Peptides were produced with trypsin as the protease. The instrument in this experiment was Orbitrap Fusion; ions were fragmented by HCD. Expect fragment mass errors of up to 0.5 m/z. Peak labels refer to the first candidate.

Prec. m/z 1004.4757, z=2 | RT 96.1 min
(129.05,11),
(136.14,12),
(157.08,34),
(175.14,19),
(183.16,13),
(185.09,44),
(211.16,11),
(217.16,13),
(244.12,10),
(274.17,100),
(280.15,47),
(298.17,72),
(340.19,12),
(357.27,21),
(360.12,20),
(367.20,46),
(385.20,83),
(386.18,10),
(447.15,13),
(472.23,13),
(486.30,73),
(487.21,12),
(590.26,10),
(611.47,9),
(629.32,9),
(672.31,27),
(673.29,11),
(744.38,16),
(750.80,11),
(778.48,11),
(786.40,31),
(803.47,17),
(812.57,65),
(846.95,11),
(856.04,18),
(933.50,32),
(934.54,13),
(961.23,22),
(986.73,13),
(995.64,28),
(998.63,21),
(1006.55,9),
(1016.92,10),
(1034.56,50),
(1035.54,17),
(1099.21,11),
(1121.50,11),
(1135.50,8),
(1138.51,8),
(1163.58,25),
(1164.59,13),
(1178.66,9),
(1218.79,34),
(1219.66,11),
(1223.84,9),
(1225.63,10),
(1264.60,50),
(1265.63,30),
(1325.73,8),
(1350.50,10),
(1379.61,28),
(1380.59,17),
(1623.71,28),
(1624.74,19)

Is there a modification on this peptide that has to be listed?
The answer is no.

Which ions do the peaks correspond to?
y1+ +R = 175.14; y2+ +V = 274.17; y4+ +PD = 486.30; y5+ +W = 672.31; y6+ +N = 786.40; y7+ +F = 933.50; y8+ +T = 1034.56; y9+ +E = 1163.58; y10+ +T = 1264.60; y11+ +D = 1379.61; y13+ +PF = 1623.71; y13++ = 812.57; y14++ +S = 856.04; y16++ +PL = 961.23; b2+ +SP = 185.09; b3+ +L = 298.17; b4+ +S = 385.20; b6+ +PF = 629.32; b7+ +D = 744.38; b3-H2O+ = 280.15; b4-H2O+ = 367.20; b6-H2O+ = 611.47; a2+ = 157.08; a4+ = 357.27; precursor-H2O++ = 995.64; b4+ iso1 = 386.18; y4+ iso1 = 487.21; y5+ iso1 = 673.29; y7+ iso1 = 934.54; y8+ iso1 = 1035.54; y9+ iso1 = 1164.59; y10+ iso1 = 1265.63; y11+ iso1 = 1380.59; y13+ iso1 = 1624.74

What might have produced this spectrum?
SPLSPFDTETFNWPDVR, probability 99%

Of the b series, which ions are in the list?
b2, b3, b4, b6 and b7.

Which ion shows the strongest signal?
That peak, m/z 274.17, is y2+: the last 2 residues (VR), charge 1+.